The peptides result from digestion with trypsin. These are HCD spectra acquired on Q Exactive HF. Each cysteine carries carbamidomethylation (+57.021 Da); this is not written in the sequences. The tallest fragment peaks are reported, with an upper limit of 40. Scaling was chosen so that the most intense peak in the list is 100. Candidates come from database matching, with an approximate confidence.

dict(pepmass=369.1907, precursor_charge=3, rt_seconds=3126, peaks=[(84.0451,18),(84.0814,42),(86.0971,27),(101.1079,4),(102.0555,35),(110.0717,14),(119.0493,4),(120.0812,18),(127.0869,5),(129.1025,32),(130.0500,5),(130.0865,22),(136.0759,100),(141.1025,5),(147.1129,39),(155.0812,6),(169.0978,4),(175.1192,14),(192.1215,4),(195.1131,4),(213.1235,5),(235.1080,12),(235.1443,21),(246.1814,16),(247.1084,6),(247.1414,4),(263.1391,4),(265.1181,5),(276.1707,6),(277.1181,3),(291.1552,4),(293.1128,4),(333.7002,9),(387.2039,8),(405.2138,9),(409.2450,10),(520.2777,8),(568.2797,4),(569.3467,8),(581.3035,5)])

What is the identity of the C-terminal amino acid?
Lysine (K)

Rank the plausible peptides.
KFEYEYVK - 99%

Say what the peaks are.
84.05 = imm. E-18, 84.08 = imm. K-17, 101.11 = a1, 102.06 = imm. E, 120.08 = imm. F, 129.10 = y1-18, 130.09 = y1-17, 136.08 = imm. Y, 147.11 = y1, 235.14 = int(YV-28), 246.18 = y2, 263.14 = int(YV), 265.12 = int(EY-28), 276.17 = b2, 277.12 = int(FE), 293.11 = int(EY), 387.20 = b3-18, 405.21 = b3, 409.25 = y3, 520.28 = y4-18, 568.28 = b4

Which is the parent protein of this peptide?
cathepsin X (cpz-2, P92005, Caenorhabditis elegans), residues 379 to 386.

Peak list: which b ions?
b2, b3 and b4.